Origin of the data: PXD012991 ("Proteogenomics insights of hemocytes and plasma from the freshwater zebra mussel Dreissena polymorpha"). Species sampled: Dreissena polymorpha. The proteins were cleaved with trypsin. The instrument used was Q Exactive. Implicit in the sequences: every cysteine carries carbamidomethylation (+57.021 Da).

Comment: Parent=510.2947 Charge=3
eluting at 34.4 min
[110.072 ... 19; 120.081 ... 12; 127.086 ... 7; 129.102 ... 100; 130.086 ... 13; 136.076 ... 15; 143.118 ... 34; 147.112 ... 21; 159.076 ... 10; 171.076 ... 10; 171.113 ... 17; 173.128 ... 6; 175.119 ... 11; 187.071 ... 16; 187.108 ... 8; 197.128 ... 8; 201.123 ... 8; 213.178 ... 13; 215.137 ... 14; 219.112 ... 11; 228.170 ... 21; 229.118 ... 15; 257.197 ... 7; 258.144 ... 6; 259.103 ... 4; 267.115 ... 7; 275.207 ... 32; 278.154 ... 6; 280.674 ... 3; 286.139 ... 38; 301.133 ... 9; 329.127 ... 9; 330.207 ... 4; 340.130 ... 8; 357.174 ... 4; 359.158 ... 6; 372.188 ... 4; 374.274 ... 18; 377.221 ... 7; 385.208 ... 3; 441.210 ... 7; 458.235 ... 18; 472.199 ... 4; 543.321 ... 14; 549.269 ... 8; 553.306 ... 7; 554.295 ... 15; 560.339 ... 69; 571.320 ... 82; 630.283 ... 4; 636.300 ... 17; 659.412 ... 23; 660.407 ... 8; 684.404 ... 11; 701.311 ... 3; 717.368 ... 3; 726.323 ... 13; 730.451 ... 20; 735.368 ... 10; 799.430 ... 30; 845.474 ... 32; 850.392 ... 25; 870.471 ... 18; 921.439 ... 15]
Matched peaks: {"147.112": "y1 +K", "275.207": "y2 +K", "374.274": "y3 +V", "560.339": "y5 +GE", "280.674": "y5++", "659.412": "y6 +V", "330.207": "y6++", "730.451": "y7 +A", "845.474": "y8 +D", "458.235": "b5", "571.320": "b6 +L", "684.404": "b7 +I", "799.430": "b8 +D", "870.471": "b9 +A", "129.102": "y1-H2O", "130.086": "y1-NH3", "257.197": "y2-H2O", "441.210": "b5-NH3", "553.306": "b6-H2O", "554.295": "b6-NH3", "543.321": "a6", "159.076": "internal DA-CO", "187.071": "internal DA", "201.123": "internal ID-CO", "228.170": "internal VK", "229.118": "internal ID", "258.144": "internal SGL", "259.103": "internal NSG", "357.174": "internal AVGE", "372.188": "internal NSGL"}
Call: KANSGLIDAVGEVKK (high, 99%)
Formula: C66H117N19O22; Theoretical neutral mass: 1527.8621 Da; Explained intensity: 62%; Backbone bonds with an ion: 9 of 14; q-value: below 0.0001; Protein match: Vinculin (DPMN_012852, A0A9D4N7T8); Position in protein: 693-707; Taxon: Dreissena polymorpha; Observed mass: 1527.862 Da; Stretches of unproven order: K1-G5, G11-E12
Likely also present: VADVSGDVMK, charge 2, m/z 510.75; its peaks: b2 171.113, y2 278.154, b3 286.139, y3 377.221, b4 385.208, y5 549.269, y6 636.300, y7 735.368, y8 850.392, y9 921.439